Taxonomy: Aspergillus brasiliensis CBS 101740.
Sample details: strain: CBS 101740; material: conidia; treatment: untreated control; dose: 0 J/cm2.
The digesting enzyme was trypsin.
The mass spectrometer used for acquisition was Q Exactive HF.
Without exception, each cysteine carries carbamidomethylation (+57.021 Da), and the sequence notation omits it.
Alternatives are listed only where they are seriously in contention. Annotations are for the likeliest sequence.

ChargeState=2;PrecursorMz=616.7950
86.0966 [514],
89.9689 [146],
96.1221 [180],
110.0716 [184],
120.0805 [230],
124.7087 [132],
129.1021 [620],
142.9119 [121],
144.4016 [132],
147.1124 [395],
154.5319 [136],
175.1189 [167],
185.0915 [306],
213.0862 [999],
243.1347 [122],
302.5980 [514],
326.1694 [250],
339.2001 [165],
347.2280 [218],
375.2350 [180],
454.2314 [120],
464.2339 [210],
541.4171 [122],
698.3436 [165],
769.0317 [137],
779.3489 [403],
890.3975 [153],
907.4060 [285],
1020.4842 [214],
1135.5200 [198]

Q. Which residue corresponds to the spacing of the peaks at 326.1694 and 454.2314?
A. The difference is 128.0620, which corresponds to glutamine (Q), residue mass 128.0586.

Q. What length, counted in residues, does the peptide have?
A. Residues: 10.

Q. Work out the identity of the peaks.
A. y1 147.11, y4 464.23, y6 779.35, y7 907.41, y8 1020.48, y9 1135.52, b2 213.09, b3 326.17, b4 454.23, y1-H2O 129.10, y7-NH3 890.40, a2 185.09, imm(L/I) 86.10

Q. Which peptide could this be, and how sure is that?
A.
- PDLQWETSEK: near certain, 99%

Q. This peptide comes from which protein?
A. Uncharacterized protein (ASPBRDRAFT_191808, A0A1L9UV60), residues 150 to 159.

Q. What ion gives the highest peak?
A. Ion b2 is the peak at m/z 213.0862: the first 2 residues (PD), charge 1+.

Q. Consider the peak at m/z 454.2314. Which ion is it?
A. m/z 454.2314 is b4: the first 4 residues (PDLQ), charge 1+.